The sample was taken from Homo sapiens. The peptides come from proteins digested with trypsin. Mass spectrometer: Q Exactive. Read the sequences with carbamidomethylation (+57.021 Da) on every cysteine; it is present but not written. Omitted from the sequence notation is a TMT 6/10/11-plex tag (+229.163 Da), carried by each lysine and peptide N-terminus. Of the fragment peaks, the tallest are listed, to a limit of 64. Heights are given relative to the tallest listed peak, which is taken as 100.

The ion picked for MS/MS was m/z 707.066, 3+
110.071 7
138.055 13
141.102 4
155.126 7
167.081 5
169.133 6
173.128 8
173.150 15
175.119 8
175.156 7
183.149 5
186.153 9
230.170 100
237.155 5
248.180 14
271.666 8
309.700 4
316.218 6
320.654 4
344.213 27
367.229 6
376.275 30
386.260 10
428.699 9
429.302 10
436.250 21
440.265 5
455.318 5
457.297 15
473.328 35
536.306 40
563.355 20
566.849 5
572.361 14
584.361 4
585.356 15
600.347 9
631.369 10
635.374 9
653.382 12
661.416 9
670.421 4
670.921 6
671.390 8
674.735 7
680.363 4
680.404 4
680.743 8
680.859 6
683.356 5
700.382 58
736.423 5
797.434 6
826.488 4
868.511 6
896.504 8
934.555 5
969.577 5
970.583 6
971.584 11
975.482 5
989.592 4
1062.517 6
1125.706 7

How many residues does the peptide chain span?
It contains 12 residues.

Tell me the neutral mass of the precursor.
Subtract 1.00728 from the m/z and multiply the result by 3: 2118.176 Da.

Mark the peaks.
- 376.275: y1 +K
- 473.328: y2 +P
- 344.213: b1 +N
- 457.297: b2 +L
- 585.356: b3 +Q
- 700.382: b4 +D
- 797.434: b5 +P
- 896.504: b6 +V
- 455.318: y2-H2O
- 671.390: y4-H3PO4
- 1125.706: y6-H3PO4
- 563.355: y6-H3PO4++
- 661.416: y8-H3PO4++
- 683.356: b4-NH3
- 316.218: a1
- 429.302: a2
- 868.511: a6
- 584.361: internal PKE
- 230.170: tag ion

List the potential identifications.
NLQDPVPKES(+79.97)PK
Probability: 0.99

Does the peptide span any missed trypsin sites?
1 found, after K8.

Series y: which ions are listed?
y1 and y2.

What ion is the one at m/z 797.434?
That's b5 at m/z 797.434, in other words the first 5 residues (NLQDP), charge 1+.

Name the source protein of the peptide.
Centromere-associated protein E (CENPE, Q02224), residues 2630 to 2641.